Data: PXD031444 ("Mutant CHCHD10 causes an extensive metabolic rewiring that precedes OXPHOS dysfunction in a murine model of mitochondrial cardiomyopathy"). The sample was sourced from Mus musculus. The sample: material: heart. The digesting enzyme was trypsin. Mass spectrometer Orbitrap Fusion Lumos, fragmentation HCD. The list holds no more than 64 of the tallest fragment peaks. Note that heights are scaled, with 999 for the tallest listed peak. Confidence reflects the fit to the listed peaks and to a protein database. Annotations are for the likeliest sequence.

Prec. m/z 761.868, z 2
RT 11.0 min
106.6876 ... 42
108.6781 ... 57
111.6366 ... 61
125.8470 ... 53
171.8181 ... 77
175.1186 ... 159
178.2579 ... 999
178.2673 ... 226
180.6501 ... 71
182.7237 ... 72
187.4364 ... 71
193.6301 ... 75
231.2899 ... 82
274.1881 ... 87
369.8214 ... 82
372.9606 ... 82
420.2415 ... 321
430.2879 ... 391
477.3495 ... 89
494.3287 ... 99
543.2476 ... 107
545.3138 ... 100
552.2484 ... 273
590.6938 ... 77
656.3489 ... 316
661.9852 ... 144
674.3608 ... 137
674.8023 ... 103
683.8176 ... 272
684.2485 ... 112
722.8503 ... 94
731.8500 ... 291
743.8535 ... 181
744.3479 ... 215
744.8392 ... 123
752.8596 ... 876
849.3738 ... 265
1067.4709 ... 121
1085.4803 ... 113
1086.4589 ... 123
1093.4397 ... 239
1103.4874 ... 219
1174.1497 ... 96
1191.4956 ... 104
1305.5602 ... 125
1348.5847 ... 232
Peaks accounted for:
ion	m/z
y1 +R	175.12
y2 +V	274.19
y3 +R	430.29
y4 +D	545.31
y5 +E	674.36
y9	1103.49
y9++	552.25
b1 +[TMTpro]-D	420.24
b5	849.37
b7 +ED	1093.44
b9++ +RV	674.80
y5-H2O	656.35
y9-H2O	1085.48
y9-NH3	1086.46
y9-H2O++	543.25
p-H2O++	752.86
Rank 1: [TMTpro]-DC[Carbamidomethyl]PGDEDRVR [0.99]
Chemical formula: C54[13C]7H100N18[15N]2O23S | Explained intensity: 46% | Cleavages seen: 6 of 9 | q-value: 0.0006